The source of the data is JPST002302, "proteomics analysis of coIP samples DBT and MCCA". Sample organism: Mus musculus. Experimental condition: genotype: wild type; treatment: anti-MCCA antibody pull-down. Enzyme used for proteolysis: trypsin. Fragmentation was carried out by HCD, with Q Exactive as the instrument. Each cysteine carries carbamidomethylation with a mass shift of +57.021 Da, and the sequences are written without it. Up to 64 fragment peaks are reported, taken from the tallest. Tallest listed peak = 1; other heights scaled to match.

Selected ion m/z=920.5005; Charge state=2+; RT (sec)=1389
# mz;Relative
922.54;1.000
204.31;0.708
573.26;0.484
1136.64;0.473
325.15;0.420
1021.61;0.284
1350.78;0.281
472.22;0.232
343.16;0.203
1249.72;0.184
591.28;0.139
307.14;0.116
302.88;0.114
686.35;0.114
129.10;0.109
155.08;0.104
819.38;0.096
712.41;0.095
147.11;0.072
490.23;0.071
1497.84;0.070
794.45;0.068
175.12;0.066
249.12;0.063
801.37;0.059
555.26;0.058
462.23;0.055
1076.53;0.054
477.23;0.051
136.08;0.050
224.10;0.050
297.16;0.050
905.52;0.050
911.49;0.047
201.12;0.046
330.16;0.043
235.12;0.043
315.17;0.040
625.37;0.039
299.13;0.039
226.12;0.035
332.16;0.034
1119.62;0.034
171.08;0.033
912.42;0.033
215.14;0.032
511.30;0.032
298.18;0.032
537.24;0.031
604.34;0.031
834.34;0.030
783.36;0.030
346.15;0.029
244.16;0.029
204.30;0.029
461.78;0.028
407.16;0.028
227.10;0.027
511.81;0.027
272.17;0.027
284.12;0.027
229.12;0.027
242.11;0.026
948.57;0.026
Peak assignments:
147.11	y1
244.16	y2
625.37	y6
712.41	y7
922.54	y9
461.78	y9++
1021.61	y10
1136.64	y11
1249.72	y12
1350.78	y13
1497.84	y14
155.08	b2
242.11	b3
343.16	b4
490.23	b5
591.28	b6
819.38	b8
129.10	y1-H2O
298.18	y3-NH3
905.52	y9-NH3
1119.62	y11-NH3
224.10	b3-H2O
325.15	b4-H2O
472.22	b5-H2O
573.26	b6-H2O
686.35	b7-H2O
801.37	b8-H2O
315.17	a4
462.23	a5
911.49	p-H2O++
201.12	internal IS
215.14	internal TI
229.12	internal ID
249.12	internal TF
330.16	internal TID
477.23	internal FTID
511.30	internal PISGR
Assignment: [+26.0157]-AGSTFTIDVPISGRPAPK (0.90)
Modifications: an acetaldehyde adduct on the N-terminus
Monoisotopic mass: 1838.9890 Da
Share of listed intensity explained: 74%
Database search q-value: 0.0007
Organism: Mus musculus